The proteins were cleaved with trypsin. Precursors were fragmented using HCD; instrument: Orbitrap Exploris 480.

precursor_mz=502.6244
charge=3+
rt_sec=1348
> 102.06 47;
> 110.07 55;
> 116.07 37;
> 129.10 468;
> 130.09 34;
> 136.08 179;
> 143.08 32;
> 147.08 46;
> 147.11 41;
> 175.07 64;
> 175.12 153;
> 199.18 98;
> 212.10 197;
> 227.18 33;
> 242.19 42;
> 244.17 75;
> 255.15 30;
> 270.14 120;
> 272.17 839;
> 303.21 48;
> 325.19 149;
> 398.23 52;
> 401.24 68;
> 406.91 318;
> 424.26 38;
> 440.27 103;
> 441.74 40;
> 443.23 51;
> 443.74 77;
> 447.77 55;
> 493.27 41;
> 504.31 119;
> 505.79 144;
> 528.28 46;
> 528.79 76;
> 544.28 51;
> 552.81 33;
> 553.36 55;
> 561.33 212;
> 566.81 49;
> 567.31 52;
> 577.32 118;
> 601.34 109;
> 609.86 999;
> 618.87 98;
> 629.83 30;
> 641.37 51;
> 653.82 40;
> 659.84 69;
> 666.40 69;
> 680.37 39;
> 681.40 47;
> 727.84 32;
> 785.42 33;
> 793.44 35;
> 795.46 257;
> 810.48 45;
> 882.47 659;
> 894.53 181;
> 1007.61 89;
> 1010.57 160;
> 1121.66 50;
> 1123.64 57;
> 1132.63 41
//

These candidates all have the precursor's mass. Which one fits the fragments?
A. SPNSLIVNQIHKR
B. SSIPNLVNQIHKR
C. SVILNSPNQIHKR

B, that is, SSIPNLVNQIHKR. Matched b and y ions by option: 10 for A, 15 for B and 6 for C.

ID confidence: almost certain, 99%
What each peak is: y10^2 = 609.86, y10^3 = 406.91, y6 = 795.46, y9^2 = 561.33, y7 = 894.53, y1 = 175.12, internal-IPN = 325.19, b3-H2O = 270.14, y8^2 = 504.31, y10-NH3^2 = 601.34, y3 = 440.27, y8 = 1007.61, y11^2 = 666.40, b2 = 175.07, y7^2 = 447.77, imm H = 110.07, y4 = 553.36, y6^2 = 398.23, y9 = 1121.66, y2 = 303.21, a2 = 147.08, internal-PNLV = 424.26, y9-NH3^2 = 552.81